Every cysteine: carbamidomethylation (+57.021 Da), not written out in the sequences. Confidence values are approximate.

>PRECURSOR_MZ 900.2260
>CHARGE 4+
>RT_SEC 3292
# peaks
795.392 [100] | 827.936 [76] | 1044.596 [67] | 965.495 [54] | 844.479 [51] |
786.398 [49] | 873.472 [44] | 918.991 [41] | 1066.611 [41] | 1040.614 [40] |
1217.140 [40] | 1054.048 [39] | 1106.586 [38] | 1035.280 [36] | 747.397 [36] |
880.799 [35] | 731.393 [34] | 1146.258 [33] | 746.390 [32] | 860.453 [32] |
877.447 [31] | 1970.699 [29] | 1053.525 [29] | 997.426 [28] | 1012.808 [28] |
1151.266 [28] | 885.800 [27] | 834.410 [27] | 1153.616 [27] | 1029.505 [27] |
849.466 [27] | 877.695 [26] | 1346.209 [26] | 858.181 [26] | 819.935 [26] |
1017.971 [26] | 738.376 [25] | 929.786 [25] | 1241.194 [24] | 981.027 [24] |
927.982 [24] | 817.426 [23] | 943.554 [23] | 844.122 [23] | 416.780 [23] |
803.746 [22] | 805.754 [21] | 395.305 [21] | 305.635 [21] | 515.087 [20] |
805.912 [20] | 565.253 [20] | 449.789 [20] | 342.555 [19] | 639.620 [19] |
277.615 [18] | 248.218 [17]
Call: LHTIDANEVILSGGAFNTPQLLQLSGIGDSEFLK, probability 60%; alternatively another sequence or form, probability 40%
Measured neutral mass: 3596.875 Da
Fragment ions: {"738.38": "y6", "746.39": "b15++", "795.39": "y7", "819.94": "b16++", "965.50": "y9", "1054.05": "y19++", "1106.59": "b10", "1217.14": "b23++"}

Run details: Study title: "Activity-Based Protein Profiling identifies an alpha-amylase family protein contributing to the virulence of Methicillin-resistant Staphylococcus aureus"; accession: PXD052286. The sample under study is from Staphylococcus aureus. Experimental condition: strain: USA300 JE2; material: cells; medium: tryptic soy agar with 100 mM MgCl2; time: 24 h growth; extract: streptavidin enrichment of probe-labelled proteins. Proteins were cut into peptides with trypsin. Fragmentation by CID; spectra measured on LTQ Orbitrap.